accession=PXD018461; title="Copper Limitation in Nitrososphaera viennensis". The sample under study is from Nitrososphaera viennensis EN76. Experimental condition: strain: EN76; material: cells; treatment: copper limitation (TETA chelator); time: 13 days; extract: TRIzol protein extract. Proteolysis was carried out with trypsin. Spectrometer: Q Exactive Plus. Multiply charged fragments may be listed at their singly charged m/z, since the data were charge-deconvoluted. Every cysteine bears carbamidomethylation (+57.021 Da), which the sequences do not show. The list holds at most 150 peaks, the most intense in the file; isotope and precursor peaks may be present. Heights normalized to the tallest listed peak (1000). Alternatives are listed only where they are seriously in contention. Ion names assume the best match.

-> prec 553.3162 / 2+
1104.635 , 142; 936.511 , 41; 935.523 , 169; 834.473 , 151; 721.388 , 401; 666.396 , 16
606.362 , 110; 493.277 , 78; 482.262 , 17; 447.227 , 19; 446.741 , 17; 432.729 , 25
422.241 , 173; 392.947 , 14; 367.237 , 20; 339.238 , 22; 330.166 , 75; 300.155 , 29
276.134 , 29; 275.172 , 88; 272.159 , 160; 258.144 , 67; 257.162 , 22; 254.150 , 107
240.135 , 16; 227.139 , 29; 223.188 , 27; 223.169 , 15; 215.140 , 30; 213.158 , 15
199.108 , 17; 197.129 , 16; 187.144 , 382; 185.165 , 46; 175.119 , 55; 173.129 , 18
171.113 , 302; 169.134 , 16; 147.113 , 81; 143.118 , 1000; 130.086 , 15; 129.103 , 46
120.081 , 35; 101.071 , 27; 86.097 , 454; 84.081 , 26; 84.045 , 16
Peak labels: y1 +K 147.113, y2 +Q 275.172, y3 +F 422.241, y4 +A 493.277, y5 +L 606.362, y6 +D 721.388, y7 +I 834.473, y8 +T 935.523, b2 +GI 171.113, b3 +T 272.159, y1-H2O 129.103, y1-NH3 130.086, y2-H2O 257.162, y2-NH3 258.144, b3-H2O 254.150, b4-H2O 367.237, b5-H2O 482.262, a2 143.118, internal IT-CO 187.144, internal IT-H2O 197.129, internal IT 215.140, internal FQ 276.134, internal DLA 300.155, internal TID 330.166, internal DLAF 447.227, immonium Q-NH3 84.045, immonium K-NH3 84.081, immonium L/I 86.097, immonium Q 101.071, immonium F 120.081
Possible peptides:
#1 GITIDLAFQK (confidence 0.99)
Modified residues: none; Molecular formula: C51H84N12O15; Calculated mass: 1104.6179 Da; Intensity explained: 89%; Protein: Elongation factor 1-alpha (ef1a, A0A060HQ54); Organism: Nitrososphaera viennensis; Stretches of unproven order: G1-I2